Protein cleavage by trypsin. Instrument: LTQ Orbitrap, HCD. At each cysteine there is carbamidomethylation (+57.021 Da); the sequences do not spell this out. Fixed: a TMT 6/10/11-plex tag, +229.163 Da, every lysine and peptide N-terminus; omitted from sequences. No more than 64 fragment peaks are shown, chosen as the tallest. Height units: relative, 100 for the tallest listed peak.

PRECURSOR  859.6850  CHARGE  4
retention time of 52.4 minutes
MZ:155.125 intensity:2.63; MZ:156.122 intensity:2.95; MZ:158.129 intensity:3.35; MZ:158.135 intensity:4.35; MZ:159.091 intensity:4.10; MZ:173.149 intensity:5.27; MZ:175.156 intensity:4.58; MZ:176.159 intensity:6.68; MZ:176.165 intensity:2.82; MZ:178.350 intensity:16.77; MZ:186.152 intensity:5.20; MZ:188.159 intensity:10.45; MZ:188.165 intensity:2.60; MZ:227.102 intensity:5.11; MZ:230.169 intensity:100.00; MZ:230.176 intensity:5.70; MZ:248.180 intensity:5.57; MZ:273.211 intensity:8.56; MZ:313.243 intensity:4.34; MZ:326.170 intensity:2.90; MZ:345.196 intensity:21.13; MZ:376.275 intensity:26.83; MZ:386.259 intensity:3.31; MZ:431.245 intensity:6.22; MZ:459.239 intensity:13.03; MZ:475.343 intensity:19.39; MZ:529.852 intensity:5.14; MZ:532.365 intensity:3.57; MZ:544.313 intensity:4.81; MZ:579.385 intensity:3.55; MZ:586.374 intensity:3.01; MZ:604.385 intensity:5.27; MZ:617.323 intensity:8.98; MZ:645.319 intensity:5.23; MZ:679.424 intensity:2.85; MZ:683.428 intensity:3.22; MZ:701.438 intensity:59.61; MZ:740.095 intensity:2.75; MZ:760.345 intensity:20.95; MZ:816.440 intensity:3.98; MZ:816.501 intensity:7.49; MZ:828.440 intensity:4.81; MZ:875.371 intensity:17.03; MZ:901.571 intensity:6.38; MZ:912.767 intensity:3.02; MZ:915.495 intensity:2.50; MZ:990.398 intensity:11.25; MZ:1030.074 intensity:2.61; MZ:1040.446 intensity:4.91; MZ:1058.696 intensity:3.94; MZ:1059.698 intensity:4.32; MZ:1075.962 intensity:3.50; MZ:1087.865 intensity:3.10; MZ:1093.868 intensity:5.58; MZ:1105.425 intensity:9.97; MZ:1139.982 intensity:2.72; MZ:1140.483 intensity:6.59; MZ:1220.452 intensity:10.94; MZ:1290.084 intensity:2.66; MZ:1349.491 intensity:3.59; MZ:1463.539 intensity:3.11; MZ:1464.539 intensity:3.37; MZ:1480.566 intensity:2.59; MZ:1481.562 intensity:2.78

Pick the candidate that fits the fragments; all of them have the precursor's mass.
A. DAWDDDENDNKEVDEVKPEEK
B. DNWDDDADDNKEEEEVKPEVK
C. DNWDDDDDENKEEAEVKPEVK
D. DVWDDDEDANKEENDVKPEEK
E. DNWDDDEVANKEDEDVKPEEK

Answer: C
b and y ions matched to peaks: 2 for A, 14 for B, 19 for C, 2 for D and 7 for E.

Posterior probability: 0.99
Fragment matches:
mz,ion
376.28,y1 +K
475.34,y2 +V
604.39,y3 +E
701.44,y4 +P
1058.70,y5 +K
529.85,y5^2+
579.39,y6^2+ +V
679.42,y8^2+ +AE
345.20,b1 +D
459.24,b2 +N
645.32,b3 +W
760.35,b4 +D
875.37,b5 +D
990.40,b6 +D
1105.43,b7 +D
1220.45,b8 +D
1349.49,b9 +E
1463.54,b10 +N
1139.98,b15^2+
586.37,y3-H2O
683.43,y4-H2O
431.25,a2
617.32,a3
227.10,int PE
326.17,int PEV
159.09,W immonium
230.17,whole tag
1059.70,y5 isotope
1140.48,b15^2+ isotope
1464.54,b10 isotope